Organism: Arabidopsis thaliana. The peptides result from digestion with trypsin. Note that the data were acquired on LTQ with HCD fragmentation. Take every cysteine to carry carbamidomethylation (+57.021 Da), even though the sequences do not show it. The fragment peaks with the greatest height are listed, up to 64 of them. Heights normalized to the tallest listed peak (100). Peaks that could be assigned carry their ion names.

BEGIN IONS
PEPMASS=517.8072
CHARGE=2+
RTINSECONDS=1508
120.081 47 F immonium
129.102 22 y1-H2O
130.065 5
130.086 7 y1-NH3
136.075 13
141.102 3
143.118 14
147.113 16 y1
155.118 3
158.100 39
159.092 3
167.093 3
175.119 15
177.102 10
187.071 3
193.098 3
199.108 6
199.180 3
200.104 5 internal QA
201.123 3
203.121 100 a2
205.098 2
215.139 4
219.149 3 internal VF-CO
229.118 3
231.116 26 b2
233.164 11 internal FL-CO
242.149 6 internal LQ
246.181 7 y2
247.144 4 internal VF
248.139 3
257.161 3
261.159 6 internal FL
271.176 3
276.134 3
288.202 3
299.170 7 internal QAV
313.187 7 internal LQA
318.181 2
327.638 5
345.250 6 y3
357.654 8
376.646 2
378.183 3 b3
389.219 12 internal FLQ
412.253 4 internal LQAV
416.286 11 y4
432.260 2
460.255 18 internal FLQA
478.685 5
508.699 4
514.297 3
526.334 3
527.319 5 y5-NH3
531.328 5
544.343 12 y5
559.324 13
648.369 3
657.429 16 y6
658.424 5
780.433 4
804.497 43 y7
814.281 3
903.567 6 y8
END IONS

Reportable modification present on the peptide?
Nope.

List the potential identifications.
1. MVFLQAVVK: 0.99

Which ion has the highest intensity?
m/z 203.121: a2, the first 2 residues (MV), charge 1+, minus CO.